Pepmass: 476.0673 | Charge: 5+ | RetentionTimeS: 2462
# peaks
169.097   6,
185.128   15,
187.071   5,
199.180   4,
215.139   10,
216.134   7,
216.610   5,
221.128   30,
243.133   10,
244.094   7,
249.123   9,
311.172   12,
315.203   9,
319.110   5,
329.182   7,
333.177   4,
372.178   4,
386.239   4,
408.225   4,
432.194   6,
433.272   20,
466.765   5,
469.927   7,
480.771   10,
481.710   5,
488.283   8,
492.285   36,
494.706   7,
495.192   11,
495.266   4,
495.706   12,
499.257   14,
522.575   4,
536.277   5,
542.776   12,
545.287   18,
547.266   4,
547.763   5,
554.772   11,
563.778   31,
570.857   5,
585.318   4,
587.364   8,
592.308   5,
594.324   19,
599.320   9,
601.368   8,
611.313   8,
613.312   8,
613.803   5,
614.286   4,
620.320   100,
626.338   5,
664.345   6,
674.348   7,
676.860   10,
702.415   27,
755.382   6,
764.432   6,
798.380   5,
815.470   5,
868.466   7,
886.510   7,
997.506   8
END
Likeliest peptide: ASKPMKPAASDLPVPAEGVRNIK (0.90)
Molecular formula: C104H178N30O31S; Calculated mass: 2375.2995 Da; Backbone bonds with an ion: 5 of 22; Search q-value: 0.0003; From protein: Caldesmon 1 (Cald1, E9QA15); Position in protein: 666-688; Precursor neutral mass: 2375.300 Da; Order not shown by the fragments: A1-D11, P13-V14, E17-K23
Annotation:
492.285 y(9)++
542.776 b(11)++
599.320 b(12)++
626.338 b(6)-NH3+
815.470 y(7)+
886.510 y(8)+
Likely co-fragmented peptide: ADGIVSKNF (2+, m/z 475.75): b(2)+ 187.071, b(3)+ 244.094, y(3)+ 408.225, y(5)+ 594.324, y(7)+ 764.432

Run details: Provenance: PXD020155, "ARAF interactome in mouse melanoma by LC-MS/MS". In terms of species, the sample is from Mus musculus. The sample: strain: NRAS-mutated mouse melanoma cells; material: cultured melanoma cells; medium: HAM F-12 with 10% fetal bovine serum; extract: anti-ARAF immunoprecipitation, on-bead tryptic digest. Cleavage enzyme: trypsin. Fragmentation by HCD; spectra measured on Q Exactive HF-X.